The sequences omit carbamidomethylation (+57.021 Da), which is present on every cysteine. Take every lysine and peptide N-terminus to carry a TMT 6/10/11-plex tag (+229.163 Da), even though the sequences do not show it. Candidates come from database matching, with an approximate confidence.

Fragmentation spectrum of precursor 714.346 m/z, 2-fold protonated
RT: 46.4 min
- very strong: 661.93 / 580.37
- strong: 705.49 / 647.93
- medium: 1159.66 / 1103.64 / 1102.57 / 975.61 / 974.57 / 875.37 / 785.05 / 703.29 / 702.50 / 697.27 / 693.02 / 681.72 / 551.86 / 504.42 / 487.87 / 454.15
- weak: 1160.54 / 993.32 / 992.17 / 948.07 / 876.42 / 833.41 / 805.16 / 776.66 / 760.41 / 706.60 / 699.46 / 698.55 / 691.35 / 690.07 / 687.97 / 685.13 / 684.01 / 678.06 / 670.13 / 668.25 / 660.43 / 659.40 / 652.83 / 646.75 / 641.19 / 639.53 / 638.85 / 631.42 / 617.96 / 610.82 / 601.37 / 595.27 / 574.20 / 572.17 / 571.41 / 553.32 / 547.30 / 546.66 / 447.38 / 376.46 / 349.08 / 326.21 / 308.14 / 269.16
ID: VMNWDVQGYS
Probability: 0.99
Cleavages seen: 5 of 9
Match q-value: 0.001
Protein: MARVEL domain-containing protein 2 (MARVELD2, Q8N4S9)
Protein positions: 549-558
Taxon: Homo sapiens
Labelled peaks: y4 = 454.15, y6 = 668.25, b4 = 760.41, b5 = 875.37, b6 = 974.57, b7 = 1102.57, b8 = 1159.66, y3-H2O = 308.14, p-H2O^2 = 705.49, b5 13C = 876.42, b6 13C = 975.61, b7 13C = 1103.64, b8 13C = 1160.54

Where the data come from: Taxon: Homo sapiens. Sample details: material: cells (streptavidin-enriched proximity-labeled proteins); genotype: doxycycline-inducible AT1R-APEX overexpression; extract: biotin-streptavidin enrichment; method: TMT multiplexed labeling, Orbitrap. Cleaved with trypsin. Note that fragmentation was by CID. The fragment scans are low resolution (about ±0.5 m/z).